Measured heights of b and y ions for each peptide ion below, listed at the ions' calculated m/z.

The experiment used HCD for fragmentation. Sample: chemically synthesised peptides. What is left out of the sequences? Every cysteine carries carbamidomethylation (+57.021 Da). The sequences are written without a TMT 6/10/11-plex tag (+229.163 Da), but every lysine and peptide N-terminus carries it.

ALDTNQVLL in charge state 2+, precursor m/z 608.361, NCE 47
132.102 2 y1+
245.186 6 y2+
301.207 34 b1+
414.291 41 b2+
529.318 100 b3+
630.366 35 b4+
744.409 36 b5+
872.468 13 b6+

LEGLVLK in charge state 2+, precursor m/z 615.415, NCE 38
343.254 82 b1+
376.276 100 y1+
472.297 85 b2+
489.360 92 y2+
529.318 37 b3+
588.428 58 y3+
642.402 86 b4+
701.512 15 y4+
741.471 89 b5+
758.534 74 y5+
854.555 42 b6+
887.576 62 y6+

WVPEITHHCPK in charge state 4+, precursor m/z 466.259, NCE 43
237.168 5 y2++
317.183 1 y3++
376.276 36 y1+
385.713 12 y4++
416.250 78 b1+
454.242 7 y5++
473.328 100 y2+
504.766 4 y6++
515.318 61 b2+
561.308 2 y7++
625.829 2 y8++
633.359 32 y3+
674.356 2 y9++
741.413 8 b4+
770.418 11 y4+

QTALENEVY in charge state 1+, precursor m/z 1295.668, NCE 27
358.229 21 b1+
459.276 20 b2+
530.314 41 b3+
643.398 51 b4+
772.440 66 b5+
886.483 32 b6+
1015.526 100 b7+
1114.594 86 b8+

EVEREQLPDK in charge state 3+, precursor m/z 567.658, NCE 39
294.681 21 y3++
351.223 1 y4++
359.213 11 b1+
372.216 13 b4++
376.276 61 y1+
436.737 10 b5++
458.281 14 b2+
491.303 15 y2+
500.767 21 b6++
557.309 14 b7++
557.825 20 y7++
587.324 21 b3+
588.355 100 y3+
605.835 5 b8++
622.346 2 y8++
663.349 50 b9++
671.880 18 y9++
701.440 13 y4+
829.498 4 y5+
872.468 3 b5+
958.541 4 y6+
1000.526 2 b6+
1113.610 4 b7+
1325.690 2 b9+

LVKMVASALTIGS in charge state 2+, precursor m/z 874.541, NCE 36
276.155 2 y3+
343.254 9 b1+
377.203 1 y4+
442.323 5 b2+
550.867 23 b6++
594.383 54 b7++
629.901 100 b8++
686.444 76 b9++
736.967 58 b10++
793.509 2 b11++
799.581 4 b3+
822.020 6 b12++
930.621 4 b4+
1029.689 5 b5+
1100.727 4 b6+
1187.759 3 b7+
1258.796 5 b8+
1371.880 4 b9+
1472.927 2 b10+

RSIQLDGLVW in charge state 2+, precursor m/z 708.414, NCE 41
205.097 33 y1+
304.166 8 y2+
386.271 6 b1+
414.269 6 b5++
471.782 100 b6++
473.303 3 b2+
500.293 87 b7++
556.835 16 b8++
586.387 6 b3+
606.369 2 b9++
714.446 12 b4+
827.530 4 b5+
942.557 50 b6+
999.578 56 b7+
1112.662 13 b8+

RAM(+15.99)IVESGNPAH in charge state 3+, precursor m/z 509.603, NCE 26
156.077 82 y1+
324.167 10 y3+
473.273 5 b6++
516.789 2 b7++
545.300 8 b8++
582.263 2 y6+
602.321 100 b9++
650.848 18 b10++
686.366 90 b11++
1203.635 5 b9+

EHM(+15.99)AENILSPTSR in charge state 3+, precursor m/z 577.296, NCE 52
175.119 23 y1+
230.629 2 y4++
248.639 57 b2++
262.151 7 y2+
322.157 47 b3++
357.676 13 b4++
359.213 69 b1+
363.199 7 y3+
422.197 4 b5++
460.251 14 y4+
479.219 2 b6++
496.272 100 b2+
547.283 18 y5+
643.307 4 b3+
660.367 13 y6+
773.452 2 y7+
887.495 2 y8+

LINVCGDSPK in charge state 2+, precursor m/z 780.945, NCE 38
343.254 100 b1+
376.276 40 y1+
456.338 43 b2+
473.328 65 y2+
560.361 72 y3+
570.381 51 b3+
669.450 18 b4+
675.387 5 y4+
732.409 13 y5+
829.480 6 b5+
886.502 2 b6+
892.440 17 y6+
991.508 6 y7+
1001.529 27 b7+
1088.561 9 b8+
1105.551 9 y8+
1218.635 7 y9+

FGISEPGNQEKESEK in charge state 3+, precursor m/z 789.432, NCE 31
376.276 17 y1+
377.239 17 b1+
434.260 9 b2+
505.318 3 y2+
539.829 24 y5++
547.344 20 b3+
592.350 16 y3+
604.350 6 y6++
634.376 9 b4+
668.380 7 y7++
721.393 11 y4+
725.401 4 y8++
753.912 2 y9++
763.419 53 b5+
802.438 100 y10++
823.451 12 b11++
860.472 1 b6+
866.960 8 y11++
887.972 19 b12++
910.476 35 y12++
917.493 4 b7+
931.488 4 b13++
967.018 5 y13++
995.528 34 y14++
996.010 47 b14++
1031.536 6 b8+
1078.651 5 y5+
1159.594 3 b9+
1207.693 5 y6+
1288.637 7 b10+
1335.752 2 y7+
1449.795 3 y8+
1506.816 1 y9+
1603.869 4 y10+